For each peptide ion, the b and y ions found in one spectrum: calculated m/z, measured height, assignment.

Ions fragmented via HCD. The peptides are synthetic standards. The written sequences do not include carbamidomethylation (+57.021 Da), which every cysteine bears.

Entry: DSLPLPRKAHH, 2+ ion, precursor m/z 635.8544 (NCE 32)
156.077 / 100 y1
203.066 / 9 b2
293.136 / 5 y2
316.150 / 3 b3
364.173 / 2 y3
373.214 / 5 y6(2+)
413.203 / 5 b4
478.283 / 49 y8(2+)
492.268 / 1 y4
534.825 / 7 y9(2+)
558.320 / 8 b10(2+)
578.341 / 13 y10(2+)
745.422 / 20 y6
779.441 / 1 b7
858.506 / 6 y7
907.536 / 3 b8
955.558 / 43 y8
978.573 / 7 b9
1115.632 / 28 b10

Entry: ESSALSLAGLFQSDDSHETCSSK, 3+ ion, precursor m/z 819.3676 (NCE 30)
147.113 / 9 y1
217.082 / 9 b2
304.114 / 8 b3
375.151 / 12 b4
481.208 / 9 y4
582.255 / 23 y5
690.770 / 8 y12(2+)
711.298 / 19 y6
764.304 / 48 y13(2+)
820.846 / 22 y14(2+)
849.357 / 100 y15(2+)
884.876 / 70 y16(2+)
935.389 / 10 y8
941.418 / 37 y17(2+)
984.934 / 59 y18(2+)
1041.476 / 13 y19(2+)
1050.416 / 10 y9
1165.443 / 11 y10
1252.475 / 71 y11
1380.533 / 21 y12
1527.602 / 28 y13

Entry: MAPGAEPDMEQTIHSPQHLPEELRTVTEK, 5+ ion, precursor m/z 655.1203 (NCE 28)
147.113 / 13 y1
203.085 / 18 b2
377.203 / 2 y3
423.756 / 13 y7(2+)
484.600 / 3 y12(3+)
488.277 / 5 y8(2+)
552.798 / 4 y9(2+)
559.637 / 4 y14(3+)
588.648 / 7 y15(3+)
601.325 / 100 y10(2+)
634.334 / 16 y16(3+)
657.867 / 17 y11(2+)
672.029 / 7 y17(3+)
705.711 / 19 y18(3+)
726.396 / 7 y12(2+)
748.397 / 12 y19(3+)
791.412 / 13 y20(3+)
835.092 / 7 y21(3+)
838.952 / 14 y14(2+)
873.434 / 10 y22(3+)
882.468 / 13 y15(2+)
905.785 / 24 y23(3+)
950.997 / 11 y16(2+)
991.485 / 6 y26(3+)
1201.642 / 25 y10

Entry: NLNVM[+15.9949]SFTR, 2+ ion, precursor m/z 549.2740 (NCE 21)
175.119 / 3 y1
228.134 / 58 b2
276.167 / 6 y2
342.177 / 12 b3
378.689 / 2 y6(2+)
423.235 / 4 y3
435.711 / 13 y7(2+)
441.246 / 13 b4
492.253 / 16 y8(2+)
510.267 / 15 y4
588.281 / 4 b5
657.302 / 35 y5
675.313 / 1 b6
756.371 / 30 y6
822.381 / 1 b7
870.414 / 100 y7
923.429 / 1 b8
983.498 / 1 y8

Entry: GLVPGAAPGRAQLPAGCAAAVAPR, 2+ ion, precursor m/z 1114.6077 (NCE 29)
171.113 / 23 b2
175.119 / 33 y1
270.181 / 17 b3
272.172 / 75 y2
343.209 / 45 y3
442.277 / 17 y4
513.314 / 14 y5
566.330 / 32 b7
655.389 / 20 y7
831.946 / 47 y17(2+)
858.454 / 20 b19(2+)
867.465 / 31 y18(2+)
872.441 / 23 y9
876.505 / 19 b10
893.973 / 17 b20(2+)
943.507 / 26 b21(2+)
980.021 / 91 y21(2+)
1040.531 / 100 y11
1075.601 / 17 b12
1153.615 / 30 y12
1188.685 / 29 b13
1352.710 / 47 y14
1957.044 / 23 b22

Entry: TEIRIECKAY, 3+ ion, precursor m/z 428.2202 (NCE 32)
182.081 / 87 y1
231.098 / 38 b2
253.118 / 35 y2
271.126 / 12 y4(2+)
381.213 / 22 y3
470.239 / 13 y7(2+)
500.283 / 6 b4
526.781 / 100 y8(2+)
541.244 / 14 y4
591.303 / 49 y9(2+)
613.367 / 9 b5
742.409 / 6 b6
783.371 / 23 y6

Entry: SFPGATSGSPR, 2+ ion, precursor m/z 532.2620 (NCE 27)
175.119 / 1 y1
235.108 / 3 b2
272.172 / 1 y2
332.160 / 1 b3
359.204 / 1 y3
415.212 / 100 y9(2+)
416.225 / 3 y4
460.219 / 1 b5
488.746 / 1 y10(2+)
503.257 / 5 y5
561.267 / 1 b6
604.305 / 6 y6
675.342 / 3 y7
732.363 / 8 y8
829.416 / 16 y9

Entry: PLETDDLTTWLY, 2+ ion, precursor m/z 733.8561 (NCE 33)
182.081 / 100 y1
211.144 / 40 b2
295.165 / 72 y2
340.187 / 41 b3
556.261 / 56 b5
671.288 / 95 b6
784.372 / 45 b7
986.468 / 58 b9
1172.547 / 37 b10